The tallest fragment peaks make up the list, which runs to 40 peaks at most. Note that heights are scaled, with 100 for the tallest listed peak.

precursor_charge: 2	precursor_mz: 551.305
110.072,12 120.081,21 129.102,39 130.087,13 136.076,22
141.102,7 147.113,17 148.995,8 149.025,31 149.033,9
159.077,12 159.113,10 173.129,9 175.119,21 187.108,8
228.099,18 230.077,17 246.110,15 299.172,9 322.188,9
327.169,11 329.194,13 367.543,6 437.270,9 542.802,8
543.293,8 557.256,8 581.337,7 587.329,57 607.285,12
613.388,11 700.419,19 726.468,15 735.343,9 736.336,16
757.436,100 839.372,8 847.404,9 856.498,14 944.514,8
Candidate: TGSVGIGNLQR (confident)
Mods: none
Chemical formula: C45H80N16O16
Theoretical neutral mass: 1100.5938 Da
Matched intensity: 44%
Bond coverage: 6 of 10
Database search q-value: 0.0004
Protein's organism: Homo sapiens
Peaks accounted for: b(2)+ 159.077; internal-SV-CO 159.113; y(1)+ 175.119; internal-SV 187.108; b(3)-H2O+ 228.099; b(3)+ 246.110; b(4)-H2O+ 327.169; y(5)+ 587.329; y(6)+ 700.419; y(7)+ 757.436; y(8)+ 856.498

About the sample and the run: Species: Homo sapiens. Protease used: trypsin. For these measurements the instrument was Orbitrap Fusion.